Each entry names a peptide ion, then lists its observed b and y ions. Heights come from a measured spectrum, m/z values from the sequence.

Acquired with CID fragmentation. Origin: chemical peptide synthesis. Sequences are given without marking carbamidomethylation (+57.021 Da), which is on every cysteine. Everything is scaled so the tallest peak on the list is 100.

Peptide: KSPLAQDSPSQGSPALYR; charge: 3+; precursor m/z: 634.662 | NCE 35
216.134	3.0 "b2"
249.158	1.0 "b5++"
310.182	21.0 "y5++"
313.187	5.0 "b3"
338.182	9.0 "y2"
353.698	4.0 "y6++"
370.701	3.0 "b7++"
382.208	2.0 "y7++"
414.217	4.0 "b8++"
426.271	8.0 "b4"
446.238	9.0 "y8++"
451.266	7.0 "y3"
462.743	5.0 "b9++"
489.754	2.0 "y9++"
497.308	25.0 "b5"
506.259	9.0 "b10++"
522.303	7.0 "y4"
538.280	56.0 "y10++"
570.288	43.0 "b11++"
581.796	19.0 "y11++"
598.799	11.0 "b12++"
619.356	100.0 "y5"
625.367	69.0 "b6"
642.315	6.0 "b13++"
690.841	2.0 "b14++"
703.339	17.0 "y13++"
706.388	17.0 "y6"
726.360	2.0 "b15++"
738.857	10.0 "y14++"
740.394	13.0 "b7"
763.410	68.0 "y7"
782.902	5.0 "b16++"
795.400	4.0 "y15++"
827.426	55.0 "b8"
843.926	25.0 "y16++"
864.434	4.0 "b17++"
887.442	3.0 "y17++"
891.468	11.0 "y8"
924.479	2.0 "b9"
978.500	6.0 "y9"
1011.511	13.0 "b10"
1075.553	2.0 "y10"
1139.569	3.0 "b11"
1196.591	1.0 "b12"
1283.623	6.0 "b13"

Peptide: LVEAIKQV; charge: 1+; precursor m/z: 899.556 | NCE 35
342.202	5.0 "b3"
374.240	21.0 "y3"
413.239	40.0 "b4"
487.324	6.0 "y4"
526.324	51.0 "b5"
558.361	8.0 "y5"
654.419	16.0 "b6"
687.404	10.0 "y6"
782.477	100.0 "b7"

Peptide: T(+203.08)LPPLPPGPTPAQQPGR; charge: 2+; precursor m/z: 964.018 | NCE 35
601.817	14.0 "y12++"
753.400	1.0 "y7"
755.412	100.0 "y15++"
1202.628	15.0 "y12"
1509.817	2.0 "y15"

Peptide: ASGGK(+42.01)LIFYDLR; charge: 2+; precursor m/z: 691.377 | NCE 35
288.203	23.0 "y2"
403.230	15.0 "y3"
443.225	13.0 "b5"
555.321	3.0 "y8++"
556.309	23.0 "b6"
566.293	35.0 "y4"
583.832	2.0 "y9++"
612.343	10.0 "y10++"
655.859	4.0 "y11++"
669.393	40.0 "b7"
713.362	100.0 "y5"
816.461	18.0 "b8"
826.446	62.0 "y6"
939.530	47.0 "y7"
979.525	13.0 "b9"
1094.552	21.0 "b10"
1109.635	3.0 "y8"
1166.657	2.0 "y9"
1207.636	5.0 "b11"
1223.678	3.0 "y10"

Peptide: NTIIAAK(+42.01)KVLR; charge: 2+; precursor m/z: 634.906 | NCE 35
216.098	9.0 "b2"
288.203	8.0 "y2"
329.182	29.0 "b3"
343.240	1.0 "y5++"
387.271	19.0 "y3"
414.277	7.0 "y7++"
442.266	9.0 "b4"
470.819	23.0 "y8++"
513.303	5.0 "b5"
515.366	16.0 "y4"
527.361	46.0 "y9++"
577.885	12.0 "y10++"
584.340	3.0 "b6"
685.472	23.0 "y5"
754.446	6.0 "b7"
756.509	47.0 "y6"
827.546	100.0 "y7"
882.541	3.0 "b8"
940.630	82.0 "y8"
981.609	11.0 "b9"
1053.714	13.0 "y9"
1094.693	10.0 "b10"

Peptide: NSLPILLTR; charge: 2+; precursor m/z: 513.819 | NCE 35
202.082	7.0 "b2"
276.167	6.0 "y2"
315.166	41.0 "b3"
356.739	6.0 "y6++"
389.251	3.0 "y3"
413.281	8.0 "y7++"
502.335	2.0 "y4"
638.387	2.0 "b6"
712.472	100.0 "y6"
751.471	5.0 "b7"
825.556	11.0 "y7"